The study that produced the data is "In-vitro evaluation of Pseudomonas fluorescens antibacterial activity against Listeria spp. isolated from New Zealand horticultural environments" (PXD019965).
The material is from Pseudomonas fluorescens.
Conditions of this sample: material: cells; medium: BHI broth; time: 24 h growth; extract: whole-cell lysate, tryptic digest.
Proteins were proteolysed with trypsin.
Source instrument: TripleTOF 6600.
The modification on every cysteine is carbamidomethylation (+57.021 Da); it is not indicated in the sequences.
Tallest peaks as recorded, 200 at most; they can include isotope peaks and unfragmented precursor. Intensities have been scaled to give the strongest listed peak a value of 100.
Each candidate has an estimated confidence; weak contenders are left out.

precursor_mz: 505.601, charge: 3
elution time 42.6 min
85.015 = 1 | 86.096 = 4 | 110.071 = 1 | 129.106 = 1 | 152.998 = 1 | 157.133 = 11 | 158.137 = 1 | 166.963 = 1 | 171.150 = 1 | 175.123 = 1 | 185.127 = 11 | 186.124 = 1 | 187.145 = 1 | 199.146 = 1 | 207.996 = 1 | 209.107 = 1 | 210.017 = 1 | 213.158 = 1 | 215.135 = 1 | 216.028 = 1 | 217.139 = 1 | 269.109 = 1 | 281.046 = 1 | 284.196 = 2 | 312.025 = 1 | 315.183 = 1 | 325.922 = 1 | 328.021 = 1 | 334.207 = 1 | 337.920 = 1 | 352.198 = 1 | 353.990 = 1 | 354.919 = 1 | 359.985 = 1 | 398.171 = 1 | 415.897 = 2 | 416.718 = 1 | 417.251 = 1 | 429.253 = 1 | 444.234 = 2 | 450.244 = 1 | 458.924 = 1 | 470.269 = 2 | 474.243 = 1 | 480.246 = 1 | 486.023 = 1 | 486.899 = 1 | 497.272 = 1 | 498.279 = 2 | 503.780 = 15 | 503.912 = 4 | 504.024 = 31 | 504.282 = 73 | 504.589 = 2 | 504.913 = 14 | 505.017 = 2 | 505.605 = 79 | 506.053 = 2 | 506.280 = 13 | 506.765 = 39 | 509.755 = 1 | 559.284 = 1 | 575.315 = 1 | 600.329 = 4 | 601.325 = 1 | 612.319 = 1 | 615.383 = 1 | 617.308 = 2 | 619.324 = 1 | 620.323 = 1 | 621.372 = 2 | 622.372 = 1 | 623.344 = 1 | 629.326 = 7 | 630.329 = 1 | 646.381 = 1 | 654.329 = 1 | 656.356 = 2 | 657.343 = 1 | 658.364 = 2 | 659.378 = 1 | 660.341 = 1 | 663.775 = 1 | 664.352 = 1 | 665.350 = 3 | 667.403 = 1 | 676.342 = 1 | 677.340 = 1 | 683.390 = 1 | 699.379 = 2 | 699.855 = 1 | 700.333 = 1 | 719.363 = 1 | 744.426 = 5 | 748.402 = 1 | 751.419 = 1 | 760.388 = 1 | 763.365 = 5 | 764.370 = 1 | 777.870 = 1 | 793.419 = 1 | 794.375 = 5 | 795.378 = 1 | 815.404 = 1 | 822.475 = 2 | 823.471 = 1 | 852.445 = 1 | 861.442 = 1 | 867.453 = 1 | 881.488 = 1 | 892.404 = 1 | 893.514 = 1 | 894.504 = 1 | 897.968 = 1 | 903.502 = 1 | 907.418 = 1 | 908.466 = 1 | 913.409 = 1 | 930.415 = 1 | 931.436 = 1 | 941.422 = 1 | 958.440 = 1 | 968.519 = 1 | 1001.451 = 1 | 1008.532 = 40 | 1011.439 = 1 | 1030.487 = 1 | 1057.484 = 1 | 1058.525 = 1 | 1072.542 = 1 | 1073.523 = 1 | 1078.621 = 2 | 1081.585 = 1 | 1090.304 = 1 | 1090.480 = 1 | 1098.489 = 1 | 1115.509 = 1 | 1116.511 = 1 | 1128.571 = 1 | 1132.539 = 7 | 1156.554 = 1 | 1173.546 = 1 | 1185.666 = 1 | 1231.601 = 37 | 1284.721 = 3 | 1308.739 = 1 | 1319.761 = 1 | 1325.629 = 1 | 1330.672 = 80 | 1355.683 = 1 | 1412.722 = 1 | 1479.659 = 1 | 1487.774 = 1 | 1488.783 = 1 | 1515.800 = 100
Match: ALVVNADERESGVR
Certainty: 0.90
Also possible: none in contention
PTMs: none | Bond coverage: 7 of 13 | Source protein: 3-dehydroquinate synthase (aroB, C3KAI3) | Observed mass: 1513.781 Da
Assignments:
imm L/I: 86.096
a2+: 157.133
a2+ 13C: 158.137
internal-VV-CO: 171.150
b2+: 185.127
internal-VV: 199.146
internal-LV: 213.158
b3+: 284.196
y6++: 352.198
y7++: 416.718
precursor+++: 505.605
y9++: 509.755
y7-NH3+: 815.404
y8-NH3+: 930.415
b9+: 968.519
y9-NH3+: 1001.451
y10-NH3+: 1115.509
y10-NH3+ 13C: 1116.511
y10+: 1132.539
y11+: 1231.601
y12+: 1330.672